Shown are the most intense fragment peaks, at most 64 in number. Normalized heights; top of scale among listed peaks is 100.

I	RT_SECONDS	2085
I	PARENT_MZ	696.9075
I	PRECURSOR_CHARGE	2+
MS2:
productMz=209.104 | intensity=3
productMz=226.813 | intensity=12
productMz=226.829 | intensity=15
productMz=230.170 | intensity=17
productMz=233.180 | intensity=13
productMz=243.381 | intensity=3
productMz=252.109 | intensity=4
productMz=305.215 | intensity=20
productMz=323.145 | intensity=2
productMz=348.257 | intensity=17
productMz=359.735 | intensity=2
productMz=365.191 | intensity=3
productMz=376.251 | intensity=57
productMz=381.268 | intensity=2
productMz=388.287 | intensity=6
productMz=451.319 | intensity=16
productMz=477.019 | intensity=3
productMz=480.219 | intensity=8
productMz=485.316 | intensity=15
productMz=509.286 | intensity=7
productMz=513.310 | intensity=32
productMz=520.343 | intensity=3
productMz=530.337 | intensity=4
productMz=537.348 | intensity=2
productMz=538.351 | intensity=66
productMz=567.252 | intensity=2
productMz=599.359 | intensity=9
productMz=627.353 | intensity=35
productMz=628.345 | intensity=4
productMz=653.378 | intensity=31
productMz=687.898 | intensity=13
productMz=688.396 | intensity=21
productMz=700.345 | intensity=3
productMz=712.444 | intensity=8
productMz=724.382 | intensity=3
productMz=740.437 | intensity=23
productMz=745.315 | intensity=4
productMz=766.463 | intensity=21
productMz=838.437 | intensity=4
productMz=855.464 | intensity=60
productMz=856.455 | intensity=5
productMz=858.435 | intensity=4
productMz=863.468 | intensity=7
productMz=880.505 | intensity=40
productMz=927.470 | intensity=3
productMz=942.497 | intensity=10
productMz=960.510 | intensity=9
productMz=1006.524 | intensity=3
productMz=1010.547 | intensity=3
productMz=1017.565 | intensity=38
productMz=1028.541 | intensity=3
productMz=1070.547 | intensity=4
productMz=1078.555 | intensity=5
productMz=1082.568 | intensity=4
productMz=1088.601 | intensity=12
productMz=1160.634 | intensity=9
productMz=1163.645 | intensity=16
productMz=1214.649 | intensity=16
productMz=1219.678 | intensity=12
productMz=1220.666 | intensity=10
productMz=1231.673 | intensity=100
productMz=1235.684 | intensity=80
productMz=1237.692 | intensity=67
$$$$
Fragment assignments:
- y1, 451.319
- y2, 538.351
- y3, 653.378
- y4, 766.463
- y5, 880.505
- y6, 1017.565
- y6 2+, 509.286
- b1, 376.251
- b2, 513.310
- b3, 627.353
- b4, 740.437
- b5, 855.464
- b6, 942.497
- y2-H2O, 520.343
- b5-NH3, 838.437
- a1, 348.257
- a2, 485.316
- a3, 599.359
- a4, 712.444
- prec-H2O 2+, 687.898
- prec-NH3 2+, 688.396
- HN internal, 252.109
- HNL internal, 365.191
- HNLD internal, 480.219
- tag ion, 305.215
Proposed peptide: [+304.2071]-AHNLDSK[+304.2071]
Match probability: 99%
Alternative assignments: none close
PTMs: a TMTpro tag on the N-terminus and a TMTpro tag on K7
Chemical formula: C48[13C]14H103N13[15N]4O18
Cleavages seen: 6 of 6
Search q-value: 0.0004
From protein: succinate dehydrogenase (sdhA, Q6MRQ0)
Organism: Bdellovibrio bacteriovorus
Neutral mass: 1391.800 Da

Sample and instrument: The biological source of the sample is Bdellovibrio bacteriovorus HD100. The digest was prepared with trypsin. Mass spectrometer used: Orbitrap Fusion Lumos.